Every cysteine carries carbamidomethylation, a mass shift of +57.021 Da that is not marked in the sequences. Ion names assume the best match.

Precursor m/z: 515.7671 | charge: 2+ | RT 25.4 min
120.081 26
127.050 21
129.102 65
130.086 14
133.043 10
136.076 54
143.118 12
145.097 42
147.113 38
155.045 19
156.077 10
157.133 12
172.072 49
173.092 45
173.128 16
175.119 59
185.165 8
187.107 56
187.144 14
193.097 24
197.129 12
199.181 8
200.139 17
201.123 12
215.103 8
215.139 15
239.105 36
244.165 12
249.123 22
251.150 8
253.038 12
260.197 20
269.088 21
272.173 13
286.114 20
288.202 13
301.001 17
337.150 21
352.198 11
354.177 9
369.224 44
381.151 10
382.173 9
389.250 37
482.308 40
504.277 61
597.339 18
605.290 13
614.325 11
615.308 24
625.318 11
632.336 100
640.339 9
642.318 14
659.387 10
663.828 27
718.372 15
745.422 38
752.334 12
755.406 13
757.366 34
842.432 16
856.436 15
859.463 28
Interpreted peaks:
y1 +R: 175.12
y2 +L: 288.20
y3 +T: 389.25
y4 +D: 504.28
y5 +Q: 632.34
y6 +L: 745.42
y7 +N: 859.46
b2 +GN: 172.07
b3 +N: 286.11
y5-H2O: 614.33
y5-NH3: 615.31
y7-NH3: 842.43
b2-NH3: 155.05
b3-NH3: 269.09
b4-NH3: 382.17
Leading candidate: GNNLQDTLR
Reliability: high, 99%
Modifications: none; Molecular formula: C41H71N15O16; Monoisotopic mass: 1029.5203 Da; Explained intensity: 34%; Bond coverage: 7 of 8; Species: Homo sapiens; Order not fixed by the main ion series: G1-N2
Likely interfering peptide: TAVCDIPPR (2+, m/z 514.76): b2 173.09, y2 272.17, y3 369.22, y4 482.31, y5 597.34, y6 757.37, y7 856.44

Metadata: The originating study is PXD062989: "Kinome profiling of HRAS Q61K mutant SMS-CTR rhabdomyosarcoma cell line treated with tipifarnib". The sample derives from Homo sapiens. Experimental condition: strain: SMS-CTR; material: rhabdomyosarcoma cell line; genotype: HRAS Q61K mutant; extract: multiplexed kinase inhibitor bead enrichment. Protease: trypsin. Fragmentation by HCD; spectra measured on Q Exactive HF.